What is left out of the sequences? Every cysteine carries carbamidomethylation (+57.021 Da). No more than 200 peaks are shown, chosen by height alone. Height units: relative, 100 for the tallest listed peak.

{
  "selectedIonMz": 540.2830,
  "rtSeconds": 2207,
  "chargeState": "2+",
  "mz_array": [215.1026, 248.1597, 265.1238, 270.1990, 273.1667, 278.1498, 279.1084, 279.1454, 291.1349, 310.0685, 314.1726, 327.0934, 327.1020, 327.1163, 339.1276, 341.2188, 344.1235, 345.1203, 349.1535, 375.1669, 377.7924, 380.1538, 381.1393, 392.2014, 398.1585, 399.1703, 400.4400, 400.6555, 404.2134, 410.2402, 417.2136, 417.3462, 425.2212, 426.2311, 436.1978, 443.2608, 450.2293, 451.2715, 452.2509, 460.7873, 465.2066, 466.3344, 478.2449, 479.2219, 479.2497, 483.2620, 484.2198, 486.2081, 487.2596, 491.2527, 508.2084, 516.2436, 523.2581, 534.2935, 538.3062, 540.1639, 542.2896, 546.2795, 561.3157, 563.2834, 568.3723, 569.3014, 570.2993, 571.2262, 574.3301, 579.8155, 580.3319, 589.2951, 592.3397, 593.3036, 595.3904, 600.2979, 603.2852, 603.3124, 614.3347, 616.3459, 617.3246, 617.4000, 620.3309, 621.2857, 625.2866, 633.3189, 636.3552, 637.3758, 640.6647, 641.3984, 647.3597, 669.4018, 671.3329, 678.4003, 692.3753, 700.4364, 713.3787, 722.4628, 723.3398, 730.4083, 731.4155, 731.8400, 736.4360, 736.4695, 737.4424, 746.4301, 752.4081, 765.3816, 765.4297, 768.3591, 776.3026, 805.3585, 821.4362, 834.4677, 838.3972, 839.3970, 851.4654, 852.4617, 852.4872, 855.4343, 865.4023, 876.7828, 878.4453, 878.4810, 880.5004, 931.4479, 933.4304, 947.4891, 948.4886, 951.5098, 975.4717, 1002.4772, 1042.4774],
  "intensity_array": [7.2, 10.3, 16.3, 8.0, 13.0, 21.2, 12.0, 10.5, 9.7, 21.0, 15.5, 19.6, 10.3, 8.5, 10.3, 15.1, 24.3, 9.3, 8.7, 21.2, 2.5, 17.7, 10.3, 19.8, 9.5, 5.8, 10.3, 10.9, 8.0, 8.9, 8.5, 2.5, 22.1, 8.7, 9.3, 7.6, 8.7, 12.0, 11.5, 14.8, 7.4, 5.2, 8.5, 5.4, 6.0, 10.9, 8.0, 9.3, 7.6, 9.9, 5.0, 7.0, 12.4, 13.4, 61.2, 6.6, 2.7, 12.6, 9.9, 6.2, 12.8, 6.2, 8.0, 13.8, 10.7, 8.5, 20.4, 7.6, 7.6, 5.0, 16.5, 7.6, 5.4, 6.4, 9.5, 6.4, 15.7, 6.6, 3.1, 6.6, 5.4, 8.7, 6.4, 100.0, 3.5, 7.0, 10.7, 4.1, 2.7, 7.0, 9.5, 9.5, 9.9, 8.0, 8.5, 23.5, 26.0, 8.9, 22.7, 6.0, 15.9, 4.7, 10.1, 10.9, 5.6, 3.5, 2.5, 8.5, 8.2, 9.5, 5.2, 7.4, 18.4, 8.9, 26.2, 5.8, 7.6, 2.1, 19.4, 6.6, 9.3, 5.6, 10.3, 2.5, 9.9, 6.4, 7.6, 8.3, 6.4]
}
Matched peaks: 278.15: y2, 425.22: y3, 538.31: y4, 637.38: y5, 736.44: y6, 851.47: y7, 426.23: y7^2+, 483.26: y8^2+, 344.12: b3, 933.43: b8, 947.49: y8-H2O, 948.49: y8-NH3, 327.09: b3-NH3, 314.17: int(DVV), 392.20: int(LFM), 737.44: y6 iso1, 852.46: y7 iso1
Plausible peptides: {"NNDVVLFMK": "99%"}
Modifications: none
Elemental formula: C48H78N12O14S
Organism: Brucella abortus
Neutral mass: 1078.551 Da

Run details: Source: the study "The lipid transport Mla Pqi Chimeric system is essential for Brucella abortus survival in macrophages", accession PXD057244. Source organism: Brucella abortus. Sample details: material: cell lysate; extract: Strep-tag affinity pull-down of MpcA (MagStrep XT beads). Digestion enzyme: trypsin. Measurements were performed with timsTOF Pro as the instrument.